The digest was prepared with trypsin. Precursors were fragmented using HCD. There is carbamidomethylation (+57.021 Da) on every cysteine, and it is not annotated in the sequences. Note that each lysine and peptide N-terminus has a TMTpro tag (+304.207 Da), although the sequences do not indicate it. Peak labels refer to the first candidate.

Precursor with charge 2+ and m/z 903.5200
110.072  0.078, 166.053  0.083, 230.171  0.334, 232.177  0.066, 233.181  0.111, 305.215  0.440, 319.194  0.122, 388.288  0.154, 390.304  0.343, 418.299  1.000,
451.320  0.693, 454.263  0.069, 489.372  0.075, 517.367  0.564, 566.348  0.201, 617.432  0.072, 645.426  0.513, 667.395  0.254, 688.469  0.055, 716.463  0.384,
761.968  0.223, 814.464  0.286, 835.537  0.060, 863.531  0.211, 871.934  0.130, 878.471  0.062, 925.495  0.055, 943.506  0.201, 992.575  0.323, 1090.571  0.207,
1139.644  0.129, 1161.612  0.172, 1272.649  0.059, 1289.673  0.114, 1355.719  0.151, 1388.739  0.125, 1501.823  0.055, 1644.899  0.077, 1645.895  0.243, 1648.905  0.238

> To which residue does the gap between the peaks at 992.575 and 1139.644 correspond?
gap=147.069; residue=phenylalanine (F); residue mass=147.068

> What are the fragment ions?
y1 451.320, y2 566.348, y3 667.395, y4 814.464, y5 943.506, y6 1090.571, y7 1161.612, y8 1289.673, y9 1388.739, b1 418.299, b2 517.367, b3 645.426, b4 716.463, b5 863.531, b6 992.575, b7 1139.644, b9 1355.719, y5-H2O 925.495, y8-NH3 1272.649, a1 390.304, a2 489.372, a3 617.432, a4 688.469, a5 835.537, cleaved tag 305.215

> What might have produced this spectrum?
LVQAFQ(+0.98)FTDK
Probability: 99%

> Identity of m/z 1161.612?
m/z 1161.612: y7, the last 7 residues (AFQFTDK), charge 1+.

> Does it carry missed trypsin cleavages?
Zero.

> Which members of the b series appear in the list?
b1, b2, b3, b4, b5, b6, b7 and b9.